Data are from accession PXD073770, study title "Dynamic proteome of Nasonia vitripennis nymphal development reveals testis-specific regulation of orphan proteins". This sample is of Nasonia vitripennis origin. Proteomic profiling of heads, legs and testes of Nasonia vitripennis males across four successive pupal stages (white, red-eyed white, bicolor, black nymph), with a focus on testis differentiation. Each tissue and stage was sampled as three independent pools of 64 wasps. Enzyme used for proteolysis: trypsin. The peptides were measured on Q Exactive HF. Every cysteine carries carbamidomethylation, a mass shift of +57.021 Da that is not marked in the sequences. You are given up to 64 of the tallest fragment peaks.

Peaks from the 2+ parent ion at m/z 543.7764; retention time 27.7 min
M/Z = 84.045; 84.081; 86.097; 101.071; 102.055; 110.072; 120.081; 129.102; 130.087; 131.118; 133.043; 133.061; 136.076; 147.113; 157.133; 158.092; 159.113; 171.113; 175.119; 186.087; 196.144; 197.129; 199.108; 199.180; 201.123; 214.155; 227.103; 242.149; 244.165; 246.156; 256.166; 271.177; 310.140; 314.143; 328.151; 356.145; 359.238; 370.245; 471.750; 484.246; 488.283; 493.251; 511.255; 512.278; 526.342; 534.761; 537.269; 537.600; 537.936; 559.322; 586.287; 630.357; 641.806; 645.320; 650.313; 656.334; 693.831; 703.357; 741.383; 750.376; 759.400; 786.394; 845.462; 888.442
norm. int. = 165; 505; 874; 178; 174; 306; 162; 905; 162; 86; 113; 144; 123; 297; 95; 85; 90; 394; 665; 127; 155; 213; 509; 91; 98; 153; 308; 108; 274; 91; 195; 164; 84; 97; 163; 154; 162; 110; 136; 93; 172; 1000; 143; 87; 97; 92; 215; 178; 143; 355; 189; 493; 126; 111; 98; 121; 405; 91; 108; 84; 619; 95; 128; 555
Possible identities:
#1 TPEEAAEIAR: 0.99
Elemental formula: C45H75N13O18; Error: +2.7 ppm; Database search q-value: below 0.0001; Protein: Succinate--CoA ligase [ADP-forming] subunit beta, mitochondrial (A0A7M7J8D2); Organism: Nasonia vitripennis; Observed mass: 1085.538 Da; Residues whose order the peaks leave open: none
Interpreted peaks: 84.05 is imm(E-H2O), 86.10 is imm(L/I), 102.06 is imm(E), 158.09 is y1-NH3, 171.11 is a2, 175.12 is y1, 199.11 is b2, 227.10 is int. PE, 246.16 is y2, 310.14 is b3-H2O, 328.15 is b3, 356.15 is int. PEE, 359.24 is y3, 484.25 is y9-H2O²⁺, 488.28 is y4, 493.25 is y9²⁺, 559.32 is y5, 630.36 is y6, 741.38 is y7-H2O, 759.40 is y7, 888.44 is y8